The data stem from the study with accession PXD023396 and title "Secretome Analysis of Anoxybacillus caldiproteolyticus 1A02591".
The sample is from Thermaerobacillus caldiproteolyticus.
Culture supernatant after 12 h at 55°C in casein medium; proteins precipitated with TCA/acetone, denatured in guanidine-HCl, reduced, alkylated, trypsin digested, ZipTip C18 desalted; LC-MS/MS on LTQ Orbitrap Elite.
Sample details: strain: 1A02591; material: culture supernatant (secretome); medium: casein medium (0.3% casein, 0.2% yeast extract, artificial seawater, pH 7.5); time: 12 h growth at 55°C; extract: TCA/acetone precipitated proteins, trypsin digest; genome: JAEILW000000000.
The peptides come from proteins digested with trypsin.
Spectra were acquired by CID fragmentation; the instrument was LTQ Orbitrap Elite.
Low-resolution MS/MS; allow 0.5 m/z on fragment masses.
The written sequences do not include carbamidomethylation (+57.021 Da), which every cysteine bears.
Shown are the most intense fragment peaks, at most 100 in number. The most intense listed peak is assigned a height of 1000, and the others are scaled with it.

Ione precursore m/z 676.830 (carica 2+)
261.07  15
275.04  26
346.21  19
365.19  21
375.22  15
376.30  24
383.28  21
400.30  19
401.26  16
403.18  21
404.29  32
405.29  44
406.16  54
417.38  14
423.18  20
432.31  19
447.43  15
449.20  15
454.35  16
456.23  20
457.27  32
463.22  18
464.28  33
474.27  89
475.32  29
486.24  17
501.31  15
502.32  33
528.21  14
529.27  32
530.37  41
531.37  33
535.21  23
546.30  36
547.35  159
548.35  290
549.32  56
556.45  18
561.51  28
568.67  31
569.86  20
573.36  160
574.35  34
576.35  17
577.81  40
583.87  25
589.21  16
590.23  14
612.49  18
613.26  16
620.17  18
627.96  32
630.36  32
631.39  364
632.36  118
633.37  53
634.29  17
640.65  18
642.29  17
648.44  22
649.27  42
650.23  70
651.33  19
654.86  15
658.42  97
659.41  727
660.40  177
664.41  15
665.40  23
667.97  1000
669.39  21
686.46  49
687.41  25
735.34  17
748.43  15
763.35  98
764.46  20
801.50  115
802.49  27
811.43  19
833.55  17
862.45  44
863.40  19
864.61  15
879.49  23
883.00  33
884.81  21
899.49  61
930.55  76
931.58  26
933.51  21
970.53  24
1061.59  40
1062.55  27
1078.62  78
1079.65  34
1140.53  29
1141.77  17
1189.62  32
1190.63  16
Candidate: QYMEDIVQQAK
Confidence: high
Intensity explained: 39%
Backbone bonds with an ion: 6 of 10
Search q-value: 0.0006
Protein match: DNA polymerase I (polA, A0A7V9Z4B5)
Species: Thermaerobacillus caldiproteolyticus
Neutral mass: 1351.645 Da
Stretches of unproven order: Q1-Y2, Q8-K11
Fragment annotation:
mz,ion
474.27,y4
573.36,y5
686.46,y6
801.50,y7
930.55,y8
1061.59,y9
879.49,b7
669.39,y6-NH3
275.04,b2-NH3
405.29,b3-H2O
406.16,b3-NH3
535.21,b4-NH3
649.27,b5-H2O
650.23,b5-NH3
763.35,b6-NH3
862.45,b7-NH3
1189.62,b10-NH3
667.97,prec-H2O++
475.32,y4 13C
574.35,y5 13C
651.33,b5-NH3 13C
687.41,y6 13C
764.46,b6-NH3 13C
802.49,y7 13C
863.40,b7-NH3 13C
931.58,y8 13C
1062.55,y9 13C
1190.63,b10-NH3 13C